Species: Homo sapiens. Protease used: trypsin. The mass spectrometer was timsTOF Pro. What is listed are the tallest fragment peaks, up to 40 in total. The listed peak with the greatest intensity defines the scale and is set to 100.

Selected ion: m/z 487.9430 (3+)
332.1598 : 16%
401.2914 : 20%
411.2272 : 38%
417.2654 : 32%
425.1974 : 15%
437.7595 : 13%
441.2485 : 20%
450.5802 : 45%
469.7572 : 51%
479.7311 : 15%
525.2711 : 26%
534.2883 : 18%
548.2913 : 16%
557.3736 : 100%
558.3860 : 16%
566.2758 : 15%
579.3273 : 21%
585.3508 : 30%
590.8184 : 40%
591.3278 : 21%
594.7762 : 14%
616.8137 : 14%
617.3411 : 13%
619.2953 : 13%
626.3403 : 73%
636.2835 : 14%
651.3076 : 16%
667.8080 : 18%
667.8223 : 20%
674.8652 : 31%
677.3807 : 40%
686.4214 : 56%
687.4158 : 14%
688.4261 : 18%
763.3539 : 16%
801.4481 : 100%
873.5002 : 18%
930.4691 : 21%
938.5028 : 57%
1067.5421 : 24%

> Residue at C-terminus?
R (arginine).

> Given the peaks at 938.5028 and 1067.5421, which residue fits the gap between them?
The gap comes to 129.0393. The residue that fits is glutamate (E), residue mass 129.0426.

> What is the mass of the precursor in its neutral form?
1460.807 Da, found by subtracting 1.00728 from the m/z and multiplying the difference by 3.

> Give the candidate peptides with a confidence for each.
  LPALEHDEGVLLR (99%)

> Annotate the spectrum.
401.2914: y3
411.2272: int PALE
469.7572: y8++
525.2711: y9-H2O++
557.3736: y5
590.8184: y10++
617.3411: y11-H2O++
626.3403: y11++
674.8652: y12++
686.4214: y6
801.4481: y7
938.5028: y8
1067.5421: y9